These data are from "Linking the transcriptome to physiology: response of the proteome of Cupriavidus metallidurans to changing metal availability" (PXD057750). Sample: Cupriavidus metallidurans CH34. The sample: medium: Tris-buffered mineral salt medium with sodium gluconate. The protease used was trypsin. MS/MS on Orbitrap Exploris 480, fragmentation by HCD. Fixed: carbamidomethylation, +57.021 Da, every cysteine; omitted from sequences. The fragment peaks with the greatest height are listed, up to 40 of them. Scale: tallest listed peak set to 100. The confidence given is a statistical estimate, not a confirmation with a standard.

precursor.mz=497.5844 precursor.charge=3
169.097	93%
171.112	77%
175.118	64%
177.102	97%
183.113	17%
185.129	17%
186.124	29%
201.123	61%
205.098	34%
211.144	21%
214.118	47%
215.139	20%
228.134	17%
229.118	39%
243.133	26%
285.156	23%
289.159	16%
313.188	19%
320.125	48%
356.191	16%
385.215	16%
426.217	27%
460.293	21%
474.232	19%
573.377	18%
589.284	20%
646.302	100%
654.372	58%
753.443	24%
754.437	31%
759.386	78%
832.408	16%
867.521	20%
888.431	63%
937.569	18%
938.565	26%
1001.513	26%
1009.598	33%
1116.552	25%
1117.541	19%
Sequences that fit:
1) GLGFDLEIGYHNR, probability 99%
PTMs: none
Precursor error: -0.0 ppm
Explained intensity: 41%
Species: Cupriavidus metallidurans
Neutral mass: 1489.731 Da
Fragment assignments: b2 (171.112), y1 (175.118), y3-NH3++ (205.098), b3 (228.134), y2 (289.159), internal-GFD (320.125), y3 (426.217), y4 (589.284), y5 (646.302), y6 (759.386), y7 (888.431), y8 (1001.513), y9 (1116.552)